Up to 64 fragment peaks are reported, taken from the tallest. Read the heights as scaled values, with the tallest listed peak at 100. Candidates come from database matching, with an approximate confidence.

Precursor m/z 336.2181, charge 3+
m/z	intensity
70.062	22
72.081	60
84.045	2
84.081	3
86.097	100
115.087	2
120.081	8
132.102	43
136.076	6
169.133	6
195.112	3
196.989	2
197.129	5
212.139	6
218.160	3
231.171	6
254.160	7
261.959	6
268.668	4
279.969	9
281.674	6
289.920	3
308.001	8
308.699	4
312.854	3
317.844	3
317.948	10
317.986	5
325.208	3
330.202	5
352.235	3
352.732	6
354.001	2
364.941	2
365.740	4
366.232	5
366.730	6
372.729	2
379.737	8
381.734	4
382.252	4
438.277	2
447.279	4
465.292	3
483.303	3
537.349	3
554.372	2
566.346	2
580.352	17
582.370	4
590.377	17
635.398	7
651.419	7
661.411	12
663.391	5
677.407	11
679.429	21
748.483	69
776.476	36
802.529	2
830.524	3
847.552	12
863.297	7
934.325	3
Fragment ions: {"86.097": "L/I immonium", "748.483": "a7", "72.081": "V immonium", "132.102": "y1", "776.476": "b7", "580.352": "b5", "677.407": "b6", "379.737": "b7-H2O(2+)", "254.160": "b2", "169.133": "internal PV-CO", "281.674": "b5-H2O(2+)", "231.171": "y2", "330.202": "b6-H2O(2+)", "197.129": "internal PV", "382.252": "b3", "465.292": "b4-H2O", "483.303": "b4", "195.112": "internal PP", "84.081": "K-NH3 immonium", "438.277": "b8(2+)"}
Likeliest peptide: RPKTPPVVI
ID confidence: 99%
PTMs: none; Formula: C47H83N13O11; Precursor error: -1.0 ppm; Share of listed intensity explained: 61%; Backbone bonds with an ion: 7 of 8; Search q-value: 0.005; Protein's organism: Homo sapiens; Observed mass: 1005.632 Da

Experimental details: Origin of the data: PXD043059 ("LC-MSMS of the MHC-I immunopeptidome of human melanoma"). Species of origin: Homo sapiens. Was there a digestion step? No, the peptides were measured without protease treatment. Instrument used: orbitrap.